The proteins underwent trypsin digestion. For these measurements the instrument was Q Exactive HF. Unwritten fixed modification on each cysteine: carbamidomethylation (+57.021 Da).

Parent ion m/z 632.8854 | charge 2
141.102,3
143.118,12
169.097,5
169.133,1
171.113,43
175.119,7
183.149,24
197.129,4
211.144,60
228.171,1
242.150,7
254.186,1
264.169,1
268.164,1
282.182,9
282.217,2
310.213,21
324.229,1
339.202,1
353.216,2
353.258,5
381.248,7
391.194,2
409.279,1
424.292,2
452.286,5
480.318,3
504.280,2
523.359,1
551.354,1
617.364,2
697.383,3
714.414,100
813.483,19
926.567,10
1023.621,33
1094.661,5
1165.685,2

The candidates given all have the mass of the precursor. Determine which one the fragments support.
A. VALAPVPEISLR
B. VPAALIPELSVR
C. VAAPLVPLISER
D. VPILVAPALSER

C, which is VAAPLVPLISER. Matched b and y ions by option: 9 for A, 8 for B, 15 for C and 6 for D.

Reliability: high, 99%
Peak annotations:
ion	m/z
y1	175.12
y3	391.19
y4	504.28
y5	617.36
y6	714.41
y7	813.48
y8	926.57
y9	1023.62
y10	1094.66
y11	1165.69
b2	171.11
b3	242.15
b4	339.20
b5	452.29
b6	551.35
y6-NH3	697.38
a2	143.12
a5	424.29
a6	523.36
internal AP-CO	141.10
internal AP	169.10
internal VP-CO	169.13
internal PL-CO	183.15
internal VP	197.13
internal PL	211.14
internal APL	282.18
internal PLV	310.21
internal PLI	324.23
internal AAPL	353.22
internal APLV	381.25